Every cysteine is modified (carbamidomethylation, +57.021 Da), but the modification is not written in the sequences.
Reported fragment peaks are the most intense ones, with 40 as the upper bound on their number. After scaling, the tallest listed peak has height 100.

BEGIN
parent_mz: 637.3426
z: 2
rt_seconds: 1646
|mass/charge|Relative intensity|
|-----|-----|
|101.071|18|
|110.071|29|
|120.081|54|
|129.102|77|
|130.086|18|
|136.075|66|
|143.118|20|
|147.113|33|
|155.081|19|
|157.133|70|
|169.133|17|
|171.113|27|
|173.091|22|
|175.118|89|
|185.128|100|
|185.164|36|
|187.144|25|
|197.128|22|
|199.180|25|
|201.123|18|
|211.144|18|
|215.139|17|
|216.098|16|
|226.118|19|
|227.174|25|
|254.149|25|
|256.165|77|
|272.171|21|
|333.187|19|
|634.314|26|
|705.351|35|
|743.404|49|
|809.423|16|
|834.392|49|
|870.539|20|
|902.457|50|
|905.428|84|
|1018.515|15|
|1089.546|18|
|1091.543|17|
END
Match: ALALAEAATESAR, probability 99%
Modifications: none
Formula: C53H92N16O20
Error: +2.6 ppm
Cleavages seen: 8 of 12
Order not fixed by the main ion series: A1-L2, A8-E10, S11-A12
Matched peaks: {"175.118": "y1", "333.187": "y3", "634.314": "y6", "705.351": "y7", "834.392": "y8", "905.428": "y9", "1018.515": "y10", "1089.546": "y11", "185.128": "b2", "256.165": "b3", "157.133": "a2", "155.081": "int(AT-H2O)", "173.091": "int(AT)"}

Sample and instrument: Recorded for this sample: organism: Homo sapiens; material: ancient dental calculus; protein fraction: insoluble (GuHCl). The proteins had been digested by trypsin.